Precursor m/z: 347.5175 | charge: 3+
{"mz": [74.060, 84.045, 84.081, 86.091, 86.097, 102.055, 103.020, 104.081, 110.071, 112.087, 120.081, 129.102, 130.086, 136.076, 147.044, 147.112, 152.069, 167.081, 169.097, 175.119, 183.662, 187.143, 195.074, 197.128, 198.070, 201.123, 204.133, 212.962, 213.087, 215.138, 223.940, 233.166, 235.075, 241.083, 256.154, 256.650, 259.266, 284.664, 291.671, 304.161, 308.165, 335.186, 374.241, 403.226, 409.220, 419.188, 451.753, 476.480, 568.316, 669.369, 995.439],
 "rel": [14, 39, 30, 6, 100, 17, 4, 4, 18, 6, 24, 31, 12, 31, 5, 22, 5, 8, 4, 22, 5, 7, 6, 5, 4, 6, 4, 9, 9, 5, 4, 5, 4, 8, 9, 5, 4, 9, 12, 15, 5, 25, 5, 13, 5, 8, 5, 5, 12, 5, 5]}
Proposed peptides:
* EEITGHLNK (prob. 99%)
PTMs: none
Elemental formula: C44H73N13O16
Monoisotopic mass: 1039.5298 Da
Mass error: +0.8 ppm
Share of listed intensity explained: 60%
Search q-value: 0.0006
Protein match: Methylenetetrahydrofolate reductase (NADPH) (MTHFR, Q5I598)
Protein positions: 135-143
Species: Bos taurus
Order not fixed by the main ion series: E1-I3, L7-N8
Fragment ions: 74.060 [y1^2] | 84.045 [imm. E-H2O] | 84.081 [imm. K-NH3] | 86.097 [imm. L/I] | 102.055 [a1] | 110.071 [imm. H] | 129.102 [y1-H2O] | 130.086 [y1-NH3] | 147.112 [y1] | 187.143 [internal IT-CO] | 197.128 [internal IT-H2O] | 215.138 [internal IT] | 241.083 [b2-H2O] | 256.154 [y4^2] | 284.664 [y5^2] | 335.186 [y6^2] | 374.241 [y3] | 409.220 [internal ITGH] | 568.316 [y5] | 669.369 [y6]

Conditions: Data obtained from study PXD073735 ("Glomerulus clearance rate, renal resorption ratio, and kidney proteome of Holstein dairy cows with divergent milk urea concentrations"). The sample is from Bos taurus. The sample: strain: German Holstein; material: kidney cortex and medulla; medium: total mixed ration, 15% crude protein. Proteins were proteolysed with trypsin. Recorded on Q Exactive HF.